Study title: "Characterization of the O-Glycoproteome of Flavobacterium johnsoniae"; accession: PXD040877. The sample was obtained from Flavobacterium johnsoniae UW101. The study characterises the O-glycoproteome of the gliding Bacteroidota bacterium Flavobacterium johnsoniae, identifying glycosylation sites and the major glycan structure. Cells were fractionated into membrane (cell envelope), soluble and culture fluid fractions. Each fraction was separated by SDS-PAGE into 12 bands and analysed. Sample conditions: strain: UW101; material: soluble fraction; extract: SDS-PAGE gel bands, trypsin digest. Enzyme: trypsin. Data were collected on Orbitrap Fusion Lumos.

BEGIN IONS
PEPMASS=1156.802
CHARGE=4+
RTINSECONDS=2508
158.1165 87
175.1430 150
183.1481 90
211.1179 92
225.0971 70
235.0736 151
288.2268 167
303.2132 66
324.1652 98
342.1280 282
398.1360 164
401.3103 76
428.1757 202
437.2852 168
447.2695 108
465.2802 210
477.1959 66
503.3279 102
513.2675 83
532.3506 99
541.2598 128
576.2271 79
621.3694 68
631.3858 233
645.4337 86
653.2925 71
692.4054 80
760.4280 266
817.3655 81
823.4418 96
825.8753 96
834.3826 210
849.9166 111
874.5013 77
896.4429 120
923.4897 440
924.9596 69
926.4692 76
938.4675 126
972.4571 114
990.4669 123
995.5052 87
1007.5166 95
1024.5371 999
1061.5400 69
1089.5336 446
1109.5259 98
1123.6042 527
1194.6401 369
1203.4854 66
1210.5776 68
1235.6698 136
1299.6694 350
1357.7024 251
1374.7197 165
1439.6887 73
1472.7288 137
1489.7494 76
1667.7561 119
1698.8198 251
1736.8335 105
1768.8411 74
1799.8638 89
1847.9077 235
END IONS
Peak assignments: 303.2132 is y2+, 503.3279 is y4+, 631.3858 is y5+, 760.4280 is y6+, 923.4897 is y7+, 1024.5371 is y8+, 1123.6042 is y9+, 1194.6401 is y10+, 1357.7024 is y11+, 1472.7288 is y12+, 1698.8198 is y14+, 849.9166 is y14++, 1799.8638 is y15+, 235.0736 is b2+, 398.1360 is b3+, 653.2925 is b6+, 990.4669 is b9+, 1089.5336 is b10+, 1299.6694 is b12+, 1007.5166 is y8-NH3+, 926.4692 is b9-CH4SO+, 972.4571 is b9-H2O+, 1235.6698 is b12-CH4SO+, 1061.5400 is a10+, 225.0971 is SH internal, 324.1652 is SHV internal, 342.1280 is PED internal, 428.1757 is PSEN internal, 447.2695 is HVPI internal, 541.2598 is PSENI internal, 576.2271 is PEDYA internal
Match: M(+15.99)SYAALLSHVPIPSENIFEM(+15.99)YKDGVTPEDYAVTYEQSIRK
Chance of being right: 0.90
Modified residues: oxidation on M1 and oxidation on M20; Formula: C207H315N49O67S2; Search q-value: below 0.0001; Source protein: 6-phosphogluconolactonase (pgl, A5FAH5); Observed mass: 4623.179 Da